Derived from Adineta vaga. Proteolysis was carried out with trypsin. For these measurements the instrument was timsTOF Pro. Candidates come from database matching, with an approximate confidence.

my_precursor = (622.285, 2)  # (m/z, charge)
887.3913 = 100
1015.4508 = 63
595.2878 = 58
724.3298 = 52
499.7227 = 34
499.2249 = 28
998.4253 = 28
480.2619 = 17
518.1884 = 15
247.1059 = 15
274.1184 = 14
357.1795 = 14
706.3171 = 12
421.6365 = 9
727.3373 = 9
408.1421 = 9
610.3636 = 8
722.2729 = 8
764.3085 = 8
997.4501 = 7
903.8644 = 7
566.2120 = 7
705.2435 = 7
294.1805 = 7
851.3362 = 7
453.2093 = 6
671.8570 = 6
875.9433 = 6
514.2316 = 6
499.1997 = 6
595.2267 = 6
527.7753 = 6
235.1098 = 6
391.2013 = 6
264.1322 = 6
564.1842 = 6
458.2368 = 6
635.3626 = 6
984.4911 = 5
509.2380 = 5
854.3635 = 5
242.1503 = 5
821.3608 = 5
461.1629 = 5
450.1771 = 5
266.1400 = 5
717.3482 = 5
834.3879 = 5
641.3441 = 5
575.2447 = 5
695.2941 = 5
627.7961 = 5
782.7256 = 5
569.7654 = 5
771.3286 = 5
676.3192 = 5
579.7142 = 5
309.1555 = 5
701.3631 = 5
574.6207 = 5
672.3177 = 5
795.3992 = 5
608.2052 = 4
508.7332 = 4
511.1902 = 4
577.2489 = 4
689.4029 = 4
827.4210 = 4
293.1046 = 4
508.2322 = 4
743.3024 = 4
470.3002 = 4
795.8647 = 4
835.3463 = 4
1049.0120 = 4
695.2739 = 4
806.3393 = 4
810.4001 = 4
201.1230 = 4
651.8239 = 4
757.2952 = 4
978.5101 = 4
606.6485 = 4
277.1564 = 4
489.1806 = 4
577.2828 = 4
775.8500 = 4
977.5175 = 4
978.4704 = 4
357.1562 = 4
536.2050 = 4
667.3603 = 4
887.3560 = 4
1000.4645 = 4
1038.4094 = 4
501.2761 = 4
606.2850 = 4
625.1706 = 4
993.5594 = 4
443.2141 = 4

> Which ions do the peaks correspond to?
mz,ion
201.1230,a2
242.1503,internal IQ
277.1564,y2-NH3
294.1805,y2
357.1795,b3
408.1421,internal YED
480.2619,y3
499.2249,y7-H2O²⁺
499.7227,y7-NH3²⁺
508.2322,y7²⁺
508.7332,y7²⁺ M+1
509.2380,y7²⁺ M+2
577.2828,y4-H2O
595.2878,y4
706.3171,y5-H2O
724.3298,y5
764.3085,b6
887.3913,y6
997.4501,y7-H2O
998.4253,y7-NH3
1015.4508,y7

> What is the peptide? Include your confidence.
DIQYEDWFK
Reliability: almost certain, 99%
Not ruled out: n/a

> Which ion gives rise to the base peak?
The ion y6 accounts for m/z 887.3913: the last 6 residues (YEDWFK), charge 1+.